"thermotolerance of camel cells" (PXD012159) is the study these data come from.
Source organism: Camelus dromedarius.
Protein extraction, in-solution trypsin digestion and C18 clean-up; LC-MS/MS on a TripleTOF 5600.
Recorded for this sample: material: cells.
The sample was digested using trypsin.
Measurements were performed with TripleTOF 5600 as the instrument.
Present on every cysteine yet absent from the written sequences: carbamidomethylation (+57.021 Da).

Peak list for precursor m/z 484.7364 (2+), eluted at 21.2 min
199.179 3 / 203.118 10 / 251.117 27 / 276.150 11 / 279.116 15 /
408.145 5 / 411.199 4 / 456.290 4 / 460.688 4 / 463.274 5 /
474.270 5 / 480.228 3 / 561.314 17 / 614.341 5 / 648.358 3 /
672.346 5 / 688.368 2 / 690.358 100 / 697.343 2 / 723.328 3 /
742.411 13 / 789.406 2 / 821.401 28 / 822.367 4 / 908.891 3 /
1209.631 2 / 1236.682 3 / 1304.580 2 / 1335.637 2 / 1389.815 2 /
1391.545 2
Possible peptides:
- FMESVVEK (99%)
PTMs: none | Calculated monoisotopic mass: 967.4685 Da | Precursor error: -10.5 ppm | From protein: Clusterin (Clusterin, A0A5N4CB25) | Species: Camelus dromedarius | Residues whose order the peaks leave open: none
Identified fragments:
* 690.358 = y6+
* 821.401 = y7+
* 251.117 = a2+
* 561.314 = y5+
* 279.116 = b2+
* 276.150 = y2+
* 408.145 = b3+
* 672.346 = y6-H2O+
* 474.270 = y4+
* 456.290 = y4-H2O+
* 822.367 = b7+
* 411.199 = y7++